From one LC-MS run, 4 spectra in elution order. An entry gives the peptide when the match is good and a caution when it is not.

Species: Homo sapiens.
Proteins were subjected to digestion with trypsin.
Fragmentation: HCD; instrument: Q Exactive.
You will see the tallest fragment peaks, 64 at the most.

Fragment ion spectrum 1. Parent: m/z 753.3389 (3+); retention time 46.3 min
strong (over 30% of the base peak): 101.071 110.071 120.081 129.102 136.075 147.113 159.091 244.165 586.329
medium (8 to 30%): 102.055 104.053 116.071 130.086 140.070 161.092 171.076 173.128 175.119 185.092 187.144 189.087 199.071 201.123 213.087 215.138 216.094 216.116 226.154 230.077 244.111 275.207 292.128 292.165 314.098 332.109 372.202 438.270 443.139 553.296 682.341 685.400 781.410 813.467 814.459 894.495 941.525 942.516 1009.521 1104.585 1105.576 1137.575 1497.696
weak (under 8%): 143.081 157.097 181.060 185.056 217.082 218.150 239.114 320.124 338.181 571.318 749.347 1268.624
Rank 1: TSQN(+0.98)SELNN(+0.98)MQDLVEDYKK (prob. 35%) or TSQN(+0.98)SELN(+0.98)NMQDLVEDYKK (prob. 30%) or TSQ(+0.98)NSELNN(+0.98)MQDLVEDYKK (prob. 15%) or TSQ(+0.98)NSELN(+0.98)NMQDLVEDYKK (prob. 10%)
Assigned peaks under the best match:
* 147.113 = y1
* 275.207 = y2
* 438.270 = y3
* 553.296 = y4
* 682.341 = y5
* 781.410 = y6
* 894.495 = y7
* 1009.521 = y8
* 1137.575 = y9
* 1268.624 = y10
* 1497.696 = y12
* 749.347 = y12²⁺
* 189.087 = b2
* 129.102 = y1-H2O
* 130.086 = y1-NH3
* 171.076 = b2-H2O
* 161.092 = a2
* 314.098 = internal N(+0.98)SE-H2O
* 332.109 = internal N(+0.98)SE
* 101.071 = imm. Q
* 102.055 = imm. E
* 104.053 = imm. M
* 136.075 = imm. Y

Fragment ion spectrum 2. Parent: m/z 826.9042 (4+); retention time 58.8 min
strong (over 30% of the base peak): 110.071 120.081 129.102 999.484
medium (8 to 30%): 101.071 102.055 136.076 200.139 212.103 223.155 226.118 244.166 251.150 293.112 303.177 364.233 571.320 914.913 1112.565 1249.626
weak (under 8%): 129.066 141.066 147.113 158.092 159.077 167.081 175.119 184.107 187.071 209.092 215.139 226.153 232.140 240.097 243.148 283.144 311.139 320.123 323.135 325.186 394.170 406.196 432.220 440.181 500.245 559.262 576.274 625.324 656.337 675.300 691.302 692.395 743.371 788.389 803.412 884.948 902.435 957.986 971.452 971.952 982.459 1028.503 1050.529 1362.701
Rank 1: ADNKFN(+0.98)KEQQNAFYEILHLPNLNEEQR as its M+1 isotope (prob. 85%)
Modified residues: deamidation on N6 | Molecular formula: C145H219N41O48
Assigned peaks:
* 175.119 = y1
* 303.177 = y2
* 432.220 = y3
* 675.300 = y5
* 788.389 = y6
* 902.435 = y7
* 999.484 = y8
* 500.245 = y8²⁺
* 1112.565 = y9
* 1249.626 = y10
* 625.324 = y10²⁺
* 1362.701 = y11
* 957.986 = y15²⁺
* 1050.529 = y17²⁺
* 743.371 = y18³⁺
* 187.071 = b2
* 576.274 = b5
* 691.302 = b6
* 914.913 = b15²⁺
* 971.452 = b16²⁺
* 158.092 = y1-NH3
* 982.459 = y8-NH3
* 159.077 = a2
* 184.107 = internal PN-CO
* 212.103 = internal PN
* 223.155 = internal LH-CO
* 251.150 = internal LH
* 283.144 = internal FY-CO
* 293.112 = internal YE
* 311.139 = internal FY
* 325.186 = internal LPN
* 364.233 = internal ILH
* 406.196 = internal YEI
* 440.181 = internal FYE
* 101.071 = imm. Q
* 102.055 = imm. E
* 110.071 = imm. H
* 120.081 = imm. F
* 136.076 = imm. Y
* 971.952 = b16²⁺ iso1

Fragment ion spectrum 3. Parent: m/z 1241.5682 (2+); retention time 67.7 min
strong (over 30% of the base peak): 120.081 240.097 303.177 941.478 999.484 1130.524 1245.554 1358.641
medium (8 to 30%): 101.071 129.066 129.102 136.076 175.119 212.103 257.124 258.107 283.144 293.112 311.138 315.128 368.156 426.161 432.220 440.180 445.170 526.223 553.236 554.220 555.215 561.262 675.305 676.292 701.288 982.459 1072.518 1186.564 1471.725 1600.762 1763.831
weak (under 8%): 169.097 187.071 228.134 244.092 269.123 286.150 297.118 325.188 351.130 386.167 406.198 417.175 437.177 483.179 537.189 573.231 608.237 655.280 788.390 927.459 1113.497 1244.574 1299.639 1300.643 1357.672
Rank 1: EQQNAFYEILN(+0.98)MPNLNEEQR as its M+1 isotope (prob. 65%) or EQQN(+0.98)AFYEILN(+0.98)MPNLNEEQR (prob. 25%)
Assigned peaks under the best match:
* 175.119 = y1
* 303.177 = y2
* 432.220 = y3
* 561.262 = y4
* 675.305 = y5
* 788.390 = y6
* 999.484 = y8
* 1130.524 = y9
* 1245.554 = y10
* 1358.641 = y11
* 1471.725 = y12
* 1600.762 = y13
* 1763.831 = y14
* 258.107 = b2
* 386.167 = b3
* 286.150 = y2-NH3
* 982.459 = y8-NH3
* 1113.497 = y9-NH3
* 240.097 = b2-H2O
* 368.156 = b3-H2O
* 483.179 = b4-NH3
* 553.236 = b5-H2O
* 554.220 = b5-NH3
* 701.288 = b6-NH3
* 212.103 = internal PN
* 228.134 = internal NL
* 244.092 = internal NE
* 257.124 = internal QQ
* 283.144 = internal FY-CO
* 293.112 = internal YE
* 311.138 = internal FY
* 325.188 = internal PNL
* 406.198 = internal YEI
* 440.180 = internal FYE
* 101.071 = imm. Q
* 120.081 = imm. F
* 136.076 = imm. Y

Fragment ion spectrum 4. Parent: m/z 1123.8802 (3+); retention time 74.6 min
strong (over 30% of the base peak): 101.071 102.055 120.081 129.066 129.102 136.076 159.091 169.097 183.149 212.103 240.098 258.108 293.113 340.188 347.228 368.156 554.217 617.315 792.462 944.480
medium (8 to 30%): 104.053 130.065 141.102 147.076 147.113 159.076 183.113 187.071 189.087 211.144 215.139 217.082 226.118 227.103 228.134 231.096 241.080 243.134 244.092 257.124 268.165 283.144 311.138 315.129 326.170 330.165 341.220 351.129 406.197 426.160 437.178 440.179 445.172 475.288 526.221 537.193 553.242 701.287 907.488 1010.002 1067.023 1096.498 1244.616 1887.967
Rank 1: EQQNAFYEILNMPNLNEEQRN(+0.98)GFIQSLK as its M+1 isotope (prob. 80%) or EQQN(+0.98)AFYEILNMPNLNEEQRN(+0.98)GFIQSLK (prob. 10%)
Assigned peaks under the best match:
* 147.113 = y1
* 347.228 = y3
* 475.288 = y4
* 792.462 = y7
* 907.488 = y8
* 1887.967 = y16
* 944.480 = y16²⁺
* 1010.002 = y17²⁺
* 1067.023 = y18²⁺
* 258.108 = b2
* 129.102 = y1-H2O
* 240.098 = b2-H2O
* 241.080 = b2-NH3
* 368.156 = b3-H2O
* 553.242 = b5-H2O
* 554.217 = b5-NH3
* 701.287 = b6-NH3
* 102.055 = a1
* 212.103 = internal PN
* 215.139 = internal EI-CO
* 228.134 = internal LN
* 243.134 = internal EI
* 244.092 = internal NE
* 257.124 = internal QQ
* 283.144 = internal FY-CO
* 293.113 = internal YE
* 311.138 = internal FY
* 341.220 = internal ILN
* 406.197 = internal YEI
* 440.179 = internal FYE
* 101.071 = imm. Q
* 104.053 = imm. M
* 120.081 = imm. F
* 136.076 = imm. Y